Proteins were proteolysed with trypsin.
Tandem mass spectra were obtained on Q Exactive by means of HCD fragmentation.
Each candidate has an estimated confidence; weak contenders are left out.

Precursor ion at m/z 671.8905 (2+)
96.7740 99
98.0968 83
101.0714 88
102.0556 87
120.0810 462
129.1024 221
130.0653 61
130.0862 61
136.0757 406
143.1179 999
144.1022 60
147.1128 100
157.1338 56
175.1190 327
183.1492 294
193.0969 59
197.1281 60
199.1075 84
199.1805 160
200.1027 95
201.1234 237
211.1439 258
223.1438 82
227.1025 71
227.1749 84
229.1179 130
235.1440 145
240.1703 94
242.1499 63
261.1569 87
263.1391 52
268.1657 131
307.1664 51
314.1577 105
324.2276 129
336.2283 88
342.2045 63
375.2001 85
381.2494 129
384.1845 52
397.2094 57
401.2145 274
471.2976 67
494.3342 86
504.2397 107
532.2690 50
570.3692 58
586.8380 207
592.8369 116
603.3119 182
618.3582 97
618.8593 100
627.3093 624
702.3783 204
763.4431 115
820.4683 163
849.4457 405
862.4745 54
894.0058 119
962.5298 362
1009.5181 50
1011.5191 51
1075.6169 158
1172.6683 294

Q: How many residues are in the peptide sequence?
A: A total of 11 residues.

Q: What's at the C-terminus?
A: K, lysine.

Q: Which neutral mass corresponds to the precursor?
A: 1341.766 Da, calculated as (m/z − 1.00728) × 2.

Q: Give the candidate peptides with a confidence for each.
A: [Carbamidomethyl]-LPILFVVENNK - 85%

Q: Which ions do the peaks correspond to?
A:
143.12,a1
120.08,F immonium
849.45,y7
962.53,y8
183.15,internal-PI-CO
1172.67,y10
211.14,internal-PI
201.12,internal-VE-CO
129.10,y1-H2O
586.84,y10(2+)
702.38,y6
603.31,y5
199.18,internal-IL-CO
1075.62,y9
268.17,b2
229.12,internal-VE
324.23,internal-PIL
381.25,b3
504.24,y4
147.11,y1
240.17,a2
261.16,y2
102.06,E immonium
494.33,b4
375.20,y3
227.17,internal-IL
471.30,internal-PILF
130.09,y1-NH3
570.37,internal-PILFV

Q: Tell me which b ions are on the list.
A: b2, b3 and b4.

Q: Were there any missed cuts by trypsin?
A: Zero missed sites.

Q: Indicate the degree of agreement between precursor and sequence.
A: Using the theoretical m/z of 671.8901, one obtains an error of +0.6 ppm.

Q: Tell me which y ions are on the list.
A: y1, y2, y3, y4, y5, y6, y7, y8, y9 and y10.